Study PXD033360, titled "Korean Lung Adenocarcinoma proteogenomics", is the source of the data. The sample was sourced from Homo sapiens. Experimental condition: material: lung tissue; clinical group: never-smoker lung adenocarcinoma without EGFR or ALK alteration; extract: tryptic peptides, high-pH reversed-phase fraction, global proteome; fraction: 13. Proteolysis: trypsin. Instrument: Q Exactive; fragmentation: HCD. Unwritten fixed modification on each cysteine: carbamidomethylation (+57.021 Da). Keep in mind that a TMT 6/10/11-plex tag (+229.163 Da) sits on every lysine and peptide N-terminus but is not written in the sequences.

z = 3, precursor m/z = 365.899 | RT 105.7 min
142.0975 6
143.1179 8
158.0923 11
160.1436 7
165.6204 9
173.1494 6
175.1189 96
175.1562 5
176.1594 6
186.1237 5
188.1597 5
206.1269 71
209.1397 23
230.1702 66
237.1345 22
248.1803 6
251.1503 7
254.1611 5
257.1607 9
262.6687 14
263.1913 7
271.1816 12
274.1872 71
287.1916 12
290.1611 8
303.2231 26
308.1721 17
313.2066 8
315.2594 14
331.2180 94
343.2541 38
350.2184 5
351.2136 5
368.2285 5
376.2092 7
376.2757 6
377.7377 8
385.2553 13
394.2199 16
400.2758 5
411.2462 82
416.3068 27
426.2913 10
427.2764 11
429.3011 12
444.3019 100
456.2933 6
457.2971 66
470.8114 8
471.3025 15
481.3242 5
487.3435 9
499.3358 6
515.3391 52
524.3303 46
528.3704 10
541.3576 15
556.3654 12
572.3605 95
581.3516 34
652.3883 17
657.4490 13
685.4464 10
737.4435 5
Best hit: TLAGLHVR 0.99
Modified residues: only the fixed ones; Elemental formula: C46[13C]4H87N14[15N]O12; Explained intensity: 73%; Bonds covered: 7 of 7; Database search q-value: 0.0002; Protein match: E3 ubiquitin-protein ligase UBR1 (UBR1, Q8IWV7); Residues: 614-621; Protein's organism: Homo sapiens; Residues the ladder does not order: none
Fragment assignments: y1 175.1189; y2 274.1872; y3 411.2462; y3^2 206.1269; y4 524.3303; y4^2 262.6687; y5 581.3516; y6 652.3883; b1 331.2180; b2 444.3019; b3 515.3391; b4 572.3605; b5 685.4464; y1-NH3 158.0923; y2-NH3 257.1607; y3-NH3 394.2199; b2-H2O 426.2913; a1 303.2231; a2 416.3068; a3 487.3435; a5 657.4490; internal HV-CO 209.1397; internal HV 237.1345; internal LH 251.1503; internal GLH 308.1721; internal LHV 350.2184; cleaved tag 230.1702